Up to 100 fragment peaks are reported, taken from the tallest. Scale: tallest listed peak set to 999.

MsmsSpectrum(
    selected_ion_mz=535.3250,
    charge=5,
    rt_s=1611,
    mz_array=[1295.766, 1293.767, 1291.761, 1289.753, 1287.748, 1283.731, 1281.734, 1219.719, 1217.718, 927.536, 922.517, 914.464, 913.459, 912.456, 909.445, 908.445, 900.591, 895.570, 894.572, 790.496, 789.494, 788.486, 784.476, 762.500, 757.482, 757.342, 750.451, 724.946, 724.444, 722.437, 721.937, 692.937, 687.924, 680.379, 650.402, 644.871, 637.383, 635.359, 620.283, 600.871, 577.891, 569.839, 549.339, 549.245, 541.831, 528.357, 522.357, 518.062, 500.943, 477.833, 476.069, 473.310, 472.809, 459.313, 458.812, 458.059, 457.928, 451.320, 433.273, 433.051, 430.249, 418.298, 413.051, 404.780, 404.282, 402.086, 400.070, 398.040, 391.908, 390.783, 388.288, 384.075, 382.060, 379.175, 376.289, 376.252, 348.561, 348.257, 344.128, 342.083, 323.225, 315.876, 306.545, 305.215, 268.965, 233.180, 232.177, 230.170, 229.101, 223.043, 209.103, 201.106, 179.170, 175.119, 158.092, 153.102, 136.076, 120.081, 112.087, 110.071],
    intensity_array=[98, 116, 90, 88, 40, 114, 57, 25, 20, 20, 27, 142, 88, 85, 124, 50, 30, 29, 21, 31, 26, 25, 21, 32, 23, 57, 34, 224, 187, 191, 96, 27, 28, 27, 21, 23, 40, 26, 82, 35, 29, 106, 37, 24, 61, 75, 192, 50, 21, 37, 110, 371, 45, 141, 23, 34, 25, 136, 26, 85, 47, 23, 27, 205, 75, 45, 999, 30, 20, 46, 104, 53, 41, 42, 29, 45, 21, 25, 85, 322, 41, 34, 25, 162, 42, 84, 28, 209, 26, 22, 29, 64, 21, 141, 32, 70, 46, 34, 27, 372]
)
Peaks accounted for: y1 +K(+304.21) at 451.32, y2 +A at 522.36, y3++ +K(+304.21) at 477.83, y4++ +T at 528.36, y5++ +V at 577.89, y7++ +TE at 692.94, y8++ +D at 750.45, b1 +(+304.21)-A at 376.25, b2++ +K(+304.21) at 404.78, b3++ +H at 473.31, b3+++ at 315.88, b5+++ +PM at 391.91, b6++ +D at 644.87, b6+++ at 430.25, a1 at 348.26, int PMD at 344.13, immonium H at 110.07, cleaved tag at 305.22
Best match: (+304.21)-AK(+304.21)HPMDTEVTK(+304.21)AK(+304.21) - very high
Mods: a TMTpro tag on the N-terminus, a TMTpro tag on K2, a TMTpro tag on K11 and a TMTpro tag on K13
Chemical formula: C94[13C]28H206N22[15N]8O32S
Calculated mass: 2671.5837 Da
Precursor error: +1.8 ppm
Bond coverage: 10 of 12
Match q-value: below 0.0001
Protein match: AP-2 complex subunit alpha-2 (AP2A2, O94973)
Observed mass: 2671.589 Da
Stretches of unproven order: P4-M5, T7-E8

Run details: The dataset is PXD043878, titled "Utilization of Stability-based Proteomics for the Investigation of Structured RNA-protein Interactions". The sample material stems from Homo sapiens. Cleaved with trypsin. Peptides were fragmented with HCD and the spectra were recorded on Orbitrap Exploris 480.